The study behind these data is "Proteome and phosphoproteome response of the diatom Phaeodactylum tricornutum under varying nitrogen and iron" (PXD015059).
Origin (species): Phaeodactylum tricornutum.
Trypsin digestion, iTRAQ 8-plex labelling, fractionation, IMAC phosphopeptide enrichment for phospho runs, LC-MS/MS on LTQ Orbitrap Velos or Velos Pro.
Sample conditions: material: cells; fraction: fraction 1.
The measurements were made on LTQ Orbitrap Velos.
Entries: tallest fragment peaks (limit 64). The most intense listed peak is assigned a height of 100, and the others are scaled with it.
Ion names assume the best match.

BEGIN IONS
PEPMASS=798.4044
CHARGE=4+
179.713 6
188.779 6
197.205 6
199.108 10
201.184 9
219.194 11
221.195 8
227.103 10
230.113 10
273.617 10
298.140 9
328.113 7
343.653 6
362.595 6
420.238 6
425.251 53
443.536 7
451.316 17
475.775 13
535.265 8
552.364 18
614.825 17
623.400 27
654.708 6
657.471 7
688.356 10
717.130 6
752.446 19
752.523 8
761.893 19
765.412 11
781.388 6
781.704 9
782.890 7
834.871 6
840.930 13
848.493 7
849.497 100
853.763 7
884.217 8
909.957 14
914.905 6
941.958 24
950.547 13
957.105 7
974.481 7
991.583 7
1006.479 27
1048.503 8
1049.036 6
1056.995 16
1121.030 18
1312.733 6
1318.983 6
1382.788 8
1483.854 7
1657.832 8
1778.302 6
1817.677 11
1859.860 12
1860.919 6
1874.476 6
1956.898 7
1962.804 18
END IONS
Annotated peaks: 849.497: y5, 425.251: y5²⁺, 623.400: y3, 1006.479: b13²⁺, 941.958: b12²⁺, 761.893: b8²⁺, 752.446: y4, 552.364: y2, 1121.030: b15²⁺, 614.825: b6²⁺, 451.316: y1, 1056.995: b14²⁺, 950.547: y6, 840.930: b10²⁺, 475.775: y6²⁺, 230.113: TQ internal, 688.356: b7²⁺, 227.103: PE internal, 199.108: TP internal, 298.140: PEA internal, 535.265: b2, 420.238: b1
Peptide call: [iTRAQ8plex]-DDK[iTRAQ8plex]GGM[Oxidation]FFASSDETQTPEATK[iTRAQ8plex]
P(correct): 0.99
Mods: an iTRAQ 8-plex tag on the N-terminus, an iTRAQ 8-plex tag on K3, oxidation on M6 and an iTRAQ 8-plex tag on K21 | Chemical formula: C116[13C]21H216N33[15N]3O48S | Theoretical neutral mass: 3189.5904 Da | Precursor mass error: -0.6 ppm